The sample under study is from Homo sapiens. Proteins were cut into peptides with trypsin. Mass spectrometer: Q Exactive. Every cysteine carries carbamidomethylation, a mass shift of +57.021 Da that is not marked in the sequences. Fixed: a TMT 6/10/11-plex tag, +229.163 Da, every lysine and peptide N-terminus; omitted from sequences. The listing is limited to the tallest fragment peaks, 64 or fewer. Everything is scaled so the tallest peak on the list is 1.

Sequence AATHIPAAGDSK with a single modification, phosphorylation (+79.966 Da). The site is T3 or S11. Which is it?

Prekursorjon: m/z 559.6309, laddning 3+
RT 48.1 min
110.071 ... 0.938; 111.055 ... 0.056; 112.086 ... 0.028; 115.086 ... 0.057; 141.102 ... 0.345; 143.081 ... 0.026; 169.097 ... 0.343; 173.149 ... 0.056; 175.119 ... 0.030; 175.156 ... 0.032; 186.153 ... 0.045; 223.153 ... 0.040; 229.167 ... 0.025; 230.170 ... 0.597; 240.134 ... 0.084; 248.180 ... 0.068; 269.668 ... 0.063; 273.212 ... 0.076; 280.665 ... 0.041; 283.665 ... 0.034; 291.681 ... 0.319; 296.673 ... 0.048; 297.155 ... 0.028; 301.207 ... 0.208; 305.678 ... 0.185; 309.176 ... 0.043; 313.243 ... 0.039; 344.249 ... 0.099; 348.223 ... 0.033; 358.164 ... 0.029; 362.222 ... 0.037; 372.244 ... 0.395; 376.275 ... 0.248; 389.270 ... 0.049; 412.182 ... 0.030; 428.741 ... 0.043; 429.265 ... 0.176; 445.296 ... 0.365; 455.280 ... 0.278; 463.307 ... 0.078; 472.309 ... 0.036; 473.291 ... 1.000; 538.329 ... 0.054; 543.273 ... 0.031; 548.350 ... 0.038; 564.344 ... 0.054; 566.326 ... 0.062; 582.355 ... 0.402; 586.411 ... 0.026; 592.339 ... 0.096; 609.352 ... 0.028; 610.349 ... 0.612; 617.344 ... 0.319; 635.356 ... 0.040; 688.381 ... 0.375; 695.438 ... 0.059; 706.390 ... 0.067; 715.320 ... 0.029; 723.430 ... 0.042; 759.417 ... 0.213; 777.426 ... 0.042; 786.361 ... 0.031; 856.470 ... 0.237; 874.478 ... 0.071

What is seen for b4²⁺ at 305.678, b3 at 473.291 and b4 at 610.349 fits S11 and does not fit T3. site: S11 | peptide: AATHIPAAGDS[Phospho]K.

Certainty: 99%
Labelled peaks: 376.275 = y1, 543.273 = y2, 715.320 = y4, 358.164 = y4²⁺, 786.361 = y5, 301.207 = b1, 372.244 = b2, 473.291 = b3, 610.349 = b4, 305.678 = b4²⁺, 723.430 = b5, 362.222 = b5²⁺, 223.153 = y2-H3PO4²⁺, 280.665 = y3-H3PO4²⁺, 617.344 = y4-H3PO4, 309.176 = y4-H3PO4²⁺, 688.381 = y5-H3PO4, 759.417 = y6-H3PO4, 856.470 = y7-H3PO4, 428.741 = y7-H3PO4²⁺, 455.280 = b3-H2O, 592.339 = b4-H2O, 296.673 = b4-H2O²⁺, 273.212 = a1, 344.249 = a2, 445.296 = a3, 582.355 = a4, 695.438 = a5, 115.086 = internal-AA-CO, 141.102 = internal-PA-CO, 143.081 = internal-AA, 169.097 = internal-PA, 240.134 = internal-PAA, 297.155 = internal-PAAG, 412.182 = internal-PAAGD, 110.071 = Imm-H, 230.170 = tag ion